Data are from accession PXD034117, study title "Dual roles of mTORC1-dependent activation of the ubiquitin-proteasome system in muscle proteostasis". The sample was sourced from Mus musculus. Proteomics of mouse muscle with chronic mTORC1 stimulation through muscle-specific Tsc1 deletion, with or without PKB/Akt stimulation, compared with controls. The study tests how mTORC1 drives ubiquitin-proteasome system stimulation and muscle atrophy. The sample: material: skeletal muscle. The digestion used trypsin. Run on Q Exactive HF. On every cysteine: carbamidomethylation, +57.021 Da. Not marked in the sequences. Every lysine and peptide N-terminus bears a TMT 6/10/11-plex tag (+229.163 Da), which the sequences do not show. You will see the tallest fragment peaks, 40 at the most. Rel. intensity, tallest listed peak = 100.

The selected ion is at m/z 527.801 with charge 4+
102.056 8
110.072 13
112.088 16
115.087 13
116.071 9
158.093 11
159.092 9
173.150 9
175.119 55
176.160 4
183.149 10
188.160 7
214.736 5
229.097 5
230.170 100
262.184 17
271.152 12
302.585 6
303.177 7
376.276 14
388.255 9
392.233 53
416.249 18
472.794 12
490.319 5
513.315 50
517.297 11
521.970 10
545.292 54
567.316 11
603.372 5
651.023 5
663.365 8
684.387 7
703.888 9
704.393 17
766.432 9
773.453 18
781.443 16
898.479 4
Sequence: WEPPKNDGGRPIQR
Match confidence: firm, 99%
Formula: C88[13C]8H152N26[15N]2O25
Calculated monoisotopic mass: 2107.1693 Da
Protein's organism: Mus musculus
Annotation: 175.12 = y1 | 303.18 = y2 | 513.32 = y4 | 392.23 = y7++ | 898.48 = y8 | 521.97 = y12+++ | 416.25 = b1 | 545.29 = b2 | 663.37 = b7++ | 158.09 = y1-NH3 | 766.43 = y7-NH3 | 388.26 = a1 | 517.30 = a2 | 271.15 = int. GGR | 684.39 = int. PKND | 781.44 = int. PPKND | 102.06 = immonium E | 112.09 = immonium R-NH3 | 159.09 = immonium W | 230.17 = cleaved tag